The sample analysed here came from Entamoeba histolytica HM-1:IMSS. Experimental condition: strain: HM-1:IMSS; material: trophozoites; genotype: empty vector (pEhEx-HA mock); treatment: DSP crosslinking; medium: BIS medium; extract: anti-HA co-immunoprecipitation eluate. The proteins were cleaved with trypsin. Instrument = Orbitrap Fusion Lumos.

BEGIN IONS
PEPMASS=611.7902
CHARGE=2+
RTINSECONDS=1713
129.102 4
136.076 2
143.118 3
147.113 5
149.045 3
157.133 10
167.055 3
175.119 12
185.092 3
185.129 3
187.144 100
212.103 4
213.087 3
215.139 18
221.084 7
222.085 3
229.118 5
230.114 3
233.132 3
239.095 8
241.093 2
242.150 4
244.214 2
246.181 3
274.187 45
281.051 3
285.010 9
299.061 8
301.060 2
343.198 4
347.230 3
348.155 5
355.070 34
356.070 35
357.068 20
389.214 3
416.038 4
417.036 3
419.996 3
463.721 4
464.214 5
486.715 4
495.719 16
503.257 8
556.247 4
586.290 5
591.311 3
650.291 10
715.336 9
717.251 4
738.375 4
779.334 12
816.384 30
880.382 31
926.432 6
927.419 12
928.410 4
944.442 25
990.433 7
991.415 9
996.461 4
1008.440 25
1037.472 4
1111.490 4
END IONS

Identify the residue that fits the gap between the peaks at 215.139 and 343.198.
Observed 128.059, residue mass 128.059, matched to glutamine (Q).

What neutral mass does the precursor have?
From (m/z − 1.00728) × 2 we get 1221.566 Da.

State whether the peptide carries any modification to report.
Yes (oxidation on M6).

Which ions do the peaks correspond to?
{"175.119": "y1 +R", "274.187": "y2 +V", "389.214": "y3 +D", "503.257": "y4 +N", "650.291": "y5 +M[Oxidation]", "779.334": "y6 +E", "880.382": "y7 +T", "1008.440": "y8 +Q", "215.139": "b2 +TL", "343.198": "b3 +Q", "586.290": "y5-64", "715.336": "y6-64", "816.384": "y7-64", "944.442": "y8-64", "990.433": "y8-18", "991.415": "y8-17", "495.719": "y8-18(2+)", "187.144": "a2", "212.103": "internal QT-18", "230.114": "internal QT", "242.150": "internal LQ"}

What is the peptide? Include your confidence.
TLQTEM[Oxidation]NDVR
P(correct): 0.99

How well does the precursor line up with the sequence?
Expected m/z 611.7903; deviation -0.1 ppm.

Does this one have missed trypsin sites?
There are none.